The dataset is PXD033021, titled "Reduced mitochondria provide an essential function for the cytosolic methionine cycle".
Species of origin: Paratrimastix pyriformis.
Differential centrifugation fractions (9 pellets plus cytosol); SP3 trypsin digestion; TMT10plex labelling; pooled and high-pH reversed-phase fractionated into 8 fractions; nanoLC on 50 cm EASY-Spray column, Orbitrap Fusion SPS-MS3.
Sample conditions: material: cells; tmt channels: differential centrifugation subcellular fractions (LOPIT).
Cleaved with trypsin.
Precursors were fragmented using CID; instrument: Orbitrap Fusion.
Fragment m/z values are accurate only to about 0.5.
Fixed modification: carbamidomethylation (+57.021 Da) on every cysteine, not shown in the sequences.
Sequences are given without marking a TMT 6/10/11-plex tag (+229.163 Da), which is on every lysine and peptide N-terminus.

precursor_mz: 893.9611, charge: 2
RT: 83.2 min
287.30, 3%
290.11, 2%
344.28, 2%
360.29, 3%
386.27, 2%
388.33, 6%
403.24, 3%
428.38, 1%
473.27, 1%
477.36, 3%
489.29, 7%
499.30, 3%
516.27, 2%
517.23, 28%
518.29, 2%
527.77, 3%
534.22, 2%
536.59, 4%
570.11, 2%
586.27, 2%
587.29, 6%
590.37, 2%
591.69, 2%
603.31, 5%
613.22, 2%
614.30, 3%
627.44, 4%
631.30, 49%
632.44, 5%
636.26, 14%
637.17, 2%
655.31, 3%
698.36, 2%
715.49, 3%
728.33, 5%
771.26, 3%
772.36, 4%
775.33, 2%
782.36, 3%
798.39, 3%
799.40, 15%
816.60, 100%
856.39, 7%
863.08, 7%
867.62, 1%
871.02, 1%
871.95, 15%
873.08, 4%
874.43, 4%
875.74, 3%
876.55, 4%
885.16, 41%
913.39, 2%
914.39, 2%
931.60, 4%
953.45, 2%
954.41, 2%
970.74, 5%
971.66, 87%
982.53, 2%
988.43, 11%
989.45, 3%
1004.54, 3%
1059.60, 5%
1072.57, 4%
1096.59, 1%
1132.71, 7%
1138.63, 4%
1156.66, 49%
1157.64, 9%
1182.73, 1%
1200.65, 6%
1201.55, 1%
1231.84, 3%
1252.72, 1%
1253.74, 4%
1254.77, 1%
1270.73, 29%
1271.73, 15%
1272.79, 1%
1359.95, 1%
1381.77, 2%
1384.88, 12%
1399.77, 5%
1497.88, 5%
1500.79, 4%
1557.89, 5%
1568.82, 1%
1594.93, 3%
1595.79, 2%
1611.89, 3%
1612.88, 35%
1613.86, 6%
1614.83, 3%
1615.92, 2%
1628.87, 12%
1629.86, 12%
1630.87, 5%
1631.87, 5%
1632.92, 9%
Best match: GTENPAGDTQALLDR (confidence 99%)
Molecular formula: C71[13C]4H124N21[15N]O28
Precursor mass error: +0.9 ppm
Intensity explained: 74%
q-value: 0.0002
Organism: Paratrimastix pyriformis
Fragment assignments: y3 +LDR at 403.24; y4 +L at 516.27; y5 +A at 587.29; y6 +Q at 715.49; y7 +T at 816.60; y8 +D at 931.60; y9 +G at 988.43; y10 +A at 1059.60; y11 +P at 1156.66; y12 +N at 1270.73; y12^2 at 636.26; y13 +E at 1399.77; y14 +T at 1500.79; b1 +G at 287.30; b2 +T at 388.33; b3 +E at 517.23; b4 +N at 631.30; b5 +P at 728.33; b6 +A at 799.40; b7 +G at 856.39; b8 +D at 971.66; b9 +T at 1072.57; b10 +Q at 1200.65; b12 +AL at 1384.88; b13 +L at 1497.88; b14 +D at 1612.88; y3-NH3 at 386.27; y11-H2O at 1138.63; b4-NH3 at 614.30; b6-NH3 at 782.36; b8-H2O at 953.45; b8-NH3 at 954.41; b14-H2O at 1594.93; a2 at 360.29; a3 at 489.29; a4 at 603.31; p-H2O^2 at 885.16; b3 M+1 at 518.29; b4 M+1 at 632.44; y9 M+1 at 989.45; y11 M+1 at 1157.64; b10 M+1 at 1201.55; b14 M+1 at 1613.86